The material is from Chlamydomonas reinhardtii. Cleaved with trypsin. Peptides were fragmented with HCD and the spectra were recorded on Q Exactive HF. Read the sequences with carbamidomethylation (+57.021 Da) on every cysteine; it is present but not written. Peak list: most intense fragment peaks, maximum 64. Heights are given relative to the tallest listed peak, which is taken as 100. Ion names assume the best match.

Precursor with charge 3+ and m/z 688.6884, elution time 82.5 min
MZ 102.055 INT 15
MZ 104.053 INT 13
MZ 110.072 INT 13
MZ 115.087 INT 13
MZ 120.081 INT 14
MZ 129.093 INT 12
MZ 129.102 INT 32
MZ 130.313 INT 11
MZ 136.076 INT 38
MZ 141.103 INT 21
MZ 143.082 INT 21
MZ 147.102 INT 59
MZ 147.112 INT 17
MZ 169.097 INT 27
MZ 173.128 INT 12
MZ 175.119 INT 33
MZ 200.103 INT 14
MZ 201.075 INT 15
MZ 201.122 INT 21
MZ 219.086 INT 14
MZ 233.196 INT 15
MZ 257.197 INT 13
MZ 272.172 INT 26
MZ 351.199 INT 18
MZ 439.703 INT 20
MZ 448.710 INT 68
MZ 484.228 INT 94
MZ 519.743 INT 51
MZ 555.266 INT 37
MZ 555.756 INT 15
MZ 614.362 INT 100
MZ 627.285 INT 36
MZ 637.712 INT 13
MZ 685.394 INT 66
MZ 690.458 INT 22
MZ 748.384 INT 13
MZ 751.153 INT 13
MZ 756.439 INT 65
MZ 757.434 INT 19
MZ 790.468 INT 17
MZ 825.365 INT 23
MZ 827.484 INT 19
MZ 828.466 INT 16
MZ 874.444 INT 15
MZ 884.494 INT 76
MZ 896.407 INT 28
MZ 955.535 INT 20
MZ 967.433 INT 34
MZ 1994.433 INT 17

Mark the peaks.
  175.119 y1 +R
  614.362 y6
  685.394 y7 +A
  756.439 y8 +A
  827.484 y9 +A
  884.494 y10 +G
  955.535 y11 +A
  201.122 b2 +SI
  825.365 b8
  896.407 b9 +A
  448.710 b9^2
  967.433 b10 +A
  484.228 b10^2
  519.743 b11^2 +A
  555.266 b12^2 +A
  874.444 b20^2
  439.703 b9-H2O^2
  173.128 a2
  115.087 int. AA-CO
  141.103 int. AP-CO
  143.082 int. AA
  169.097 int. AP
  200.103 int. AAG
  102.055 E immonium
  110.072 H immonium

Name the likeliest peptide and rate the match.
{"SIHASAEEAAAAAGAAAPTVAAR": "99%"}

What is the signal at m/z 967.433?
It is b10 at m/z 967.433: the first 10 residues (SIHASAEEAA), charge 1+.

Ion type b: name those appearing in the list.
b2, b8, b9, b10, b11, b12 and b20.